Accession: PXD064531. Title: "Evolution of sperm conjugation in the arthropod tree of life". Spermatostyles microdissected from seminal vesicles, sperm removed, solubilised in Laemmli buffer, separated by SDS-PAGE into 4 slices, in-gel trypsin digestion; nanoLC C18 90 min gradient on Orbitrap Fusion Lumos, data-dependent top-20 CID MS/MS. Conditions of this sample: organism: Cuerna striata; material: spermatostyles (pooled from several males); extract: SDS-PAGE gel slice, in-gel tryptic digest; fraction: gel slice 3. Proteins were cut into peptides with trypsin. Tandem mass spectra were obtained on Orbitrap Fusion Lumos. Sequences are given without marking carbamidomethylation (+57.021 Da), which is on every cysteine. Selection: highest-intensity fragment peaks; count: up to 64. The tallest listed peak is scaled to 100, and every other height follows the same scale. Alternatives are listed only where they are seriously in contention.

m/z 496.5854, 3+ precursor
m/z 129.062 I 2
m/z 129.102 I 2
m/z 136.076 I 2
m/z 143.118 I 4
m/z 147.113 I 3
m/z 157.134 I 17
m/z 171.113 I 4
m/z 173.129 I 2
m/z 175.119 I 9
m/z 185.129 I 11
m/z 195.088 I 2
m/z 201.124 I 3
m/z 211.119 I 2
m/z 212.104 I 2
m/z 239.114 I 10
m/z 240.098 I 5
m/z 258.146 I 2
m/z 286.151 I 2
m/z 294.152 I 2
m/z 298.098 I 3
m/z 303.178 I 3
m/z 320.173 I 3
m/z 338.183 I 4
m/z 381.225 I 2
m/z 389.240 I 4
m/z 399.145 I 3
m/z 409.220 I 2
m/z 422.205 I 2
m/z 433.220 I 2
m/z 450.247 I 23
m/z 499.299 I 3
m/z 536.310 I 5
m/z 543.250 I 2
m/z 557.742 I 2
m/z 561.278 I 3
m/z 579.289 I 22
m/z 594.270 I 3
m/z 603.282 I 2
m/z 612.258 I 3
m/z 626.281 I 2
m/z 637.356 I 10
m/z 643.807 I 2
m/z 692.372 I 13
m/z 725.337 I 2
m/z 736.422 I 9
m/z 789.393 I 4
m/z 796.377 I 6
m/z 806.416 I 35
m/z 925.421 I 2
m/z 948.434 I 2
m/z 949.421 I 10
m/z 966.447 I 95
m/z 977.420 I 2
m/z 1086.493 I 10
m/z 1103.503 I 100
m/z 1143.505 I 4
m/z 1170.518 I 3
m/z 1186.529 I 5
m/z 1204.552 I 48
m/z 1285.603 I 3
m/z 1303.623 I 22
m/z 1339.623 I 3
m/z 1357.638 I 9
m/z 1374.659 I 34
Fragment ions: [(175.119, "y(1)"), (303.178, "y(2)"), (450.247, "y(3)"), (579.289, "y(4)"), (692.372, "y(5)"), (806.416, "y(6)"), (966.447, "y(7)"), (1103.503, "y(8)"), (1204.552, "y(9)"), (1303.623, "y(10)"), (1374.659, "y(11)"), (185.129, "b(2)"), (796.377, "b(7)"), (286.151, "y(2)-NH3"), (433.220, "y(3)-NH3"), (561.278, "y(4)-H2O"), (789.393, "y(6)-NH3"), (948.434, "y(7)-H2O"), (949.421, "y(7)-NH3"), (543.250, "y(8)-H2O++"), (594.270, "y(9)-NH3++"), (1285.603, "y(10)-H2O"), (643.807, "y(10)-NH3++"), (1357.638, "y(11)-NH3"), (157.134, "a(2)"), (143.118, "int AV-CO"), (171.113, "int AV"), (173.129, "int VT-CO"), (201.124, "int VT"), (211.119, "int TH-CO"), (239.114, "int TH"), (298.098, "int HC"), (320.173, "int VTH-H2O"), (338.183, "int VTH"), (399.145, "int THC"), (409.220, "int AVTH")]
Candidate: LAVTHCNLEFQR (confidence 99%)
PTMs: only the fixed ones; Chemical formula: C64H102N20O19S; Cleavages seen: 11 of 11; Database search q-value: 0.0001; Measured neutral mass: 1486.734 Da